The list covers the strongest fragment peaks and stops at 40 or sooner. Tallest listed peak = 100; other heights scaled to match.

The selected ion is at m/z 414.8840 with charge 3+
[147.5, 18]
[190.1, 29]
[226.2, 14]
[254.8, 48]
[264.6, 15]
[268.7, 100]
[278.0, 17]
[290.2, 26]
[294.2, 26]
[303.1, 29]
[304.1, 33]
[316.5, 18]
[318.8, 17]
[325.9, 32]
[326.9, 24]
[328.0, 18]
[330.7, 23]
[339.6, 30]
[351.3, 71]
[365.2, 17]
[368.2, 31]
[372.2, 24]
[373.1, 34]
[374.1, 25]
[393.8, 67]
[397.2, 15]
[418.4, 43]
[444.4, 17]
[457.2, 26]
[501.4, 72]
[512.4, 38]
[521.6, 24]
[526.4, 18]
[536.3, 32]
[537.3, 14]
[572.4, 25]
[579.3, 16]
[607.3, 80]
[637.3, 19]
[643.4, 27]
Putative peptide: HRIEAAM(ox)DRK - 99%
Modifications: oxidation on M7
Molecular formula: C50H87N19O16S
Theoretical neutral mass: 1241.6299 Da
Intensity explained: 36%
Source protein: Afadin (AFDN, P55196)
Neutral mass: 1241.630 Da
Order taken from the database: H1-R2, I3-E4, M7-D8, R9-K10
Fragment annotation: 303.1 y2; 318.8 y5^2; 294.2 b2; 147.5 b2^2; 536.3 b4; 268.7 b4^2; 607.3 b5; 304.1 b5^2; 339.6 b6^2; 330.7 b6-H2O^2; 418.4 y3 or y7^2; 537.3 b4 isotope

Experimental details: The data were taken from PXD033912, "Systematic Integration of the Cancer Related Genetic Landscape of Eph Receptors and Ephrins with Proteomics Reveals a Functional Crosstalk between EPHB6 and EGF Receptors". Derived from Homo sapiens. Sample conditions: strain: HEK293 Flp-In T-REx; material: cells; extract: streptavidin pulldown (BioID). Data acquired on Orbitrap Fusion. Low-resolution MS/MS; allow 0.5 m/z on fragment masses.